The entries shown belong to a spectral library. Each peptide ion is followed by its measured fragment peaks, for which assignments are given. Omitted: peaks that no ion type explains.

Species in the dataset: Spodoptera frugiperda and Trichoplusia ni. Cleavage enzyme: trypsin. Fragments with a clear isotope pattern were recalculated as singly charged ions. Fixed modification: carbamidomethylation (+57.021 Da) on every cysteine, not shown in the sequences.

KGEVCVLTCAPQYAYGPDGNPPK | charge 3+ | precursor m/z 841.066
1. 136.08:142 (immonium Y)
2. 213.09:73 (internal PD)
3. 226.12:524 (internal PQ)
4. 244.17:118 (y2)
5. 341.22:795 (y3)
6. 362.69:94 (y7^2)
7. 389.18:133 (internal PQY)
8. 512.28:91 (y5)
9. 673.33:127 (b6)
10. 724.36:146 (y7)
11. 781.38:680 (y8)
12. 786.43:109 (b7)
13. 944.45:640 (y9)
14. 1015.49:285 (y10)
15. 1118.53:1000 (b10)
16. 1178.56:281 (y11)
How sure: 0.99

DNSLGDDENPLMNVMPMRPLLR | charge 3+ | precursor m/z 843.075
1. 175.12:79 (y1)
2. 202.08:24 (a2)
3. 230.08:153 (b2)
4. 289.11:43 (a3)
5. 299.10:164 (b3-18)
6. 317.11:96 (b3)
7. 613.85:37 (y10^2)
8. 882.54:24 (y7)
9. 1021.01:107 (y17^2)
10. 1040.52:25 (y18-18^2)
11. 1567.87:359 (y13)
12. 1681.91:239 (y14)
13. 1810.95:257 (y15)
14. 1925.99:286 (y16)
15. 2098.03:1000 (y18)
16. 2298.14:87 (y20)
How sure: 0.95
Alternative assignments: DNSLGDDENPMMNVLPMRPLLR (confidence 0.05)